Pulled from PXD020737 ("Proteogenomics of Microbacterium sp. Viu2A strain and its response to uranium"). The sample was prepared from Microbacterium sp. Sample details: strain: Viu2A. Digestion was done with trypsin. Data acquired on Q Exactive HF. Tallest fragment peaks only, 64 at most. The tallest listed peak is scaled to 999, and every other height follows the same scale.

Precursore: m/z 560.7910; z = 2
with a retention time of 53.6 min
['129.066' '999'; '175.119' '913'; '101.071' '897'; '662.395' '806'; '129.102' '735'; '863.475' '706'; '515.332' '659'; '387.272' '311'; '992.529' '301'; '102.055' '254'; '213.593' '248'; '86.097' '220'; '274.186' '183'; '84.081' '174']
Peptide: GAESNFQLVR
Confidence in the match: 0.99
Formula: C48H77N15O16 | Calculated monoisotopic mass: 1119.5673 Da | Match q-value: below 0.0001 | Order not fixed by the main ion series: G1-A2, S4-N5
Marked peaks:
L/I immonium	86.10
a2	101.07
E immonium	102.06
b2	129.07
y1	175.12
y2	274.19
y3	387.27
y4	515.33
y5	662.40
y7	863.48
y8	992.53